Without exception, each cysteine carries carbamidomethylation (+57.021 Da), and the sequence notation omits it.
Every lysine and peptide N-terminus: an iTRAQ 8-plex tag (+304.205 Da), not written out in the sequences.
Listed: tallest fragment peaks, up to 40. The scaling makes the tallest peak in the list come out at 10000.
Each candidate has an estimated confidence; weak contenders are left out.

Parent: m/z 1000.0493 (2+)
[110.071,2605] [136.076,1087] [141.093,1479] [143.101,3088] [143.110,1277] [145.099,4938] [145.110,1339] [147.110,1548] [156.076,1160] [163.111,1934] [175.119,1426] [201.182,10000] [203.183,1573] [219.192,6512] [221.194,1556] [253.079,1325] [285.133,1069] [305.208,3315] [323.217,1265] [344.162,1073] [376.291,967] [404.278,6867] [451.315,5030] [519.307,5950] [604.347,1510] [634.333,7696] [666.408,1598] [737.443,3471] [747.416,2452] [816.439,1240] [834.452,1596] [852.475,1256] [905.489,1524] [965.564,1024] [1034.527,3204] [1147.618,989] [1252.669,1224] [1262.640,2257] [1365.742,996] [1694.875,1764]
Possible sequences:
1) VDDLSAELDASQK: confident
Modified residues: only the fixed ones
Formula: C71[13C]14H143N21[15N]2O31
Precursor mass error: +5.5 ppm
Intensity explained: 48%
Bond coverage: 11 of 12
Measured neutral mass: 1998.084 Da
Stretches of unproven order: S11-Q12
Fragment assignments: 451.315 -> y1, 666.408 -> y3, 737.443 -> y4, 852.475 -> y5, 965.564 -> y6, 1252.669 -> y9, 1365.742 -> y10, 404.278 -> b1, 519.307 -> b2, 634.333 -> b3, 747.416 -> b4, 834.452 -> b5, 905.489 -> b6, 1034.527 -> b7, 1147.618 -> b8, 1262.640 -> b9, 816.439 -> b5-H2O, 376.291 -> a1

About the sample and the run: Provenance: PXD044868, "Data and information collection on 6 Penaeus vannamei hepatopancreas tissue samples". Source species: Penaeus vannamei. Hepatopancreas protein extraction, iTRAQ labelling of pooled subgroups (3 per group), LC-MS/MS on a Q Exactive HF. Experimental condition: material: hepatopancreas; treatment: white spot syndrome virus infection; time: 12 h post infection. The protease here was trypsin. Data were collected on Q Exactive HF.